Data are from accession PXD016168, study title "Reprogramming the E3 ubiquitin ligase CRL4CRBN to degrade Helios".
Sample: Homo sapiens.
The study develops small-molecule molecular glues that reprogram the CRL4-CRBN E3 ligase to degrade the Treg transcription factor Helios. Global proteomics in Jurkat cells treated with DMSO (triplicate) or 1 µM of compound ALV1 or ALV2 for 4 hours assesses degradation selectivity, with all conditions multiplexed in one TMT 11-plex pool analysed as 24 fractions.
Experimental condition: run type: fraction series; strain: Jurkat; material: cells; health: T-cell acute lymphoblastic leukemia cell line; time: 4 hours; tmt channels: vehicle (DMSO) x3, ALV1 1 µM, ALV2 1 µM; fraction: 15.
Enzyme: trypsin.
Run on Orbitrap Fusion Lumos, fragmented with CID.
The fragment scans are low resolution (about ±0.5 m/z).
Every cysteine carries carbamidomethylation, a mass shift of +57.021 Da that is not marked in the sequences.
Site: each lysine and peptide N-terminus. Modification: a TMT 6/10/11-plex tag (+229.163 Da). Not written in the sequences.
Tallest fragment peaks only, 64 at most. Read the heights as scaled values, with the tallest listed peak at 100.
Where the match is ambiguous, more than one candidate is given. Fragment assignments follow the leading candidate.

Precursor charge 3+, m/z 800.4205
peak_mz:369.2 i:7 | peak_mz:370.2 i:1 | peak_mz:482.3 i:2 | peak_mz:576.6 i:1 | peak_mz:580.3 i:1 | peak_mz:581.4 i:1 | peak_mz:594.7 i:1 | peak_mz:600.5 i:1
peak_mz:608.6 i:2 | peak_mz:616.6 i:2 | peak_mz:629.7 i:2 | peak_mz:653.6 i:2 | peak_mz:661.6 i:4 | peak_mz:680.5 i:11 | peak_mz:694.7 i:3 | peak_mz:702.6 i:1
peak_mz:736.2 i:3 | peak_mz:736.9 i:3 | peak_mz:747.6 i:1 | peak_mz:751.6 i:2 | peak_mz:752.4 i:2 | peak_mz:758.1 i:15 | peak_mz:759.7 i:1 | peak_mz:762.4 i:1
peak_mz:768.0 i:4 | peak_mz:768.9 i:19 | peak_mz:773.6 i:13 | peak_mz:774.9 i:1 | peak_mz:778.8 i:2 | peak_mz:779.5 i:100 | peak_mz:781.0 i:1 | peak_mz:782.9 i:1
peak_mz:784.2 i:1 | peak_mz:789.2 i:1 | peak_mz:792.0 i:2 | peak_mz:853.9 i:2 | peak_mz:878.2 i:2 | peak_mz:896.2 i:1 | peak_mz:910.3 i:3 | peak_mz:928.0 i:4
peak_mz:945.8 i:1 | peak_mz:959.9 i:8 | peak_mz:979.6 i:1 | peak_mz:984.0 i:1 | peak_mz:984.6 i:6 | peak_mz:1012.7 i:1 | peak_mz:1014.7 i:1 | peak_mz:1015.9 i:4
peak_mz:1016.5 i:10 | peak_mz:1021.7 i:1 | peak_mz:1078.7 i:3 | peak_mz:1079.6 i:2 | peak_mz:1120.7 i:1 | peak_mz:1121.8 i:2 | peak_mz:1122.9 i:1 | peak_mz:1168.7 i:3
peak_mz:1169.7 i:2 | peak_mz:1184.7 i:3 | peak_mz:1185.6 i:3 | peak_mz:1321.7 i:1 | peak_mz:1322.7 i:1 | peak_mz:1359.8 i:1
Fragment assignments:
369.2	y_3 +PPR
751.6	y_7
1184.7	y_11
1321.7	y_12 +H
661.6	y_12^2
1078.7	b_8
1015.9	b_17^2
370.2	y_3 iso1
1322.7	y_12 iso1
Best candidate: TIGVM[+15.9949]TMVHGDNM[+15.9949]GLVLPPR
How sure: tentative
Close rivals: TIGVMTM[+15.9949]VHGDNM[+15.9949]GLVLPPR (doubtful)
The doubt is over which residue is modified.
From protein: Bifunctional glutamate/proline--tRNA ligase (EPRS1, P07814)
Position in protein: 1279-1298
Organism: Homo sapiens
Neutral mass: 2398.240 Da